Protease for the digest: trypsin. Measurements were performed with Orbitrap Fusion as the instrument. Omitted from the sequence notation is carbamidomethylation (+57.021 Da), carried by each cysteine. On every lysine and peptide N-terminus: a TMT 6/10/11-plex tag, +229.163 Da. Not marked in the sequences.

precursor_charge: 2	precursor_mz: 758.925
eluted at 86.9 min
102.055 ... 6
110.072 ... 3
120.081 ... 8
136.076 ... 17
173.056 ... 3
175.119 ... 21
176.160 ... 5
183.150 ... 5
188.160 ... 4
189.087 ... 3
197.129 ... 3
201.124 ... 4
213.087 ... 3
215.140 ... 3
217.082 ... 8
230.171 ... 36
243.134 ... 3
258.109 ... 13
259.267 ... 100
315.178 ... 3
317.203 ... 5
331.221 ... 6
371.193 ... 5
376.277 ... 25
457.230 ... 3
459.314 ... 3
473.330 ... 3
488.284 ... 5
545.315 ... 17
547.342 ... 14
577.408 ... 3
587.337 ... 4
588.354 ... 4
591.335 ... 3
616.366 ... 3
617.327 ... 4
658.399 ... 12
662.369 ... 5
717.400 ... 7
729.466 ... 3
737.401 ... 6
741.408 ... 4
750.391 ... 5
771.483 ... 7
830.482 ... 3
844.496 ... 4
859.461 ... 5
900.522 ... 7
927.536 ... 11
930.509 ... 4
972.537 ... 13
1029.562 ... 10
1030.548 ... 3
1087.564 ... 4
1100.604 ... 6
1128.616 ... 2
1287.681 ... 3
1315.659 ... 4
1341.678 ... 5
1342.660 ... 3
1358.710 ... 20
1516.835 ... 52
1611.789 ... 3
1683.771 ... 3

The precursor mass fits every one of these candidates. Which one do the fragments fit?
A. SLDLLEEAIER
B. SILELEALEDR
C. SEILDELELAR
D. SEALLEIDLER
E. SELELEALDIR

Best fit: A
b and y ions matched in the spectrum: 13 for A, 3 for B, 4 for C, 3 for D and 3 for E.

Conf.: confident
Fragment ions:
| m/z | ion |
|---|---|
| 102.055 | Imm-E |
| 175.119 | y1 |
| 230.171 | whole tag |
| 317.203 | b1 |
| 488.284 | y4 |
| 545.315 | b3 |
| 617.327 | y5 |
| 658.399 | b4 |
| 771.483 | b5 |
| 859.461 | y7 |
| 900.522 | b6 |
| 972.537 | y8 |
| 1029.562 | b7 |
| 1087.564 | y9 |
| 1100.604 | b8 |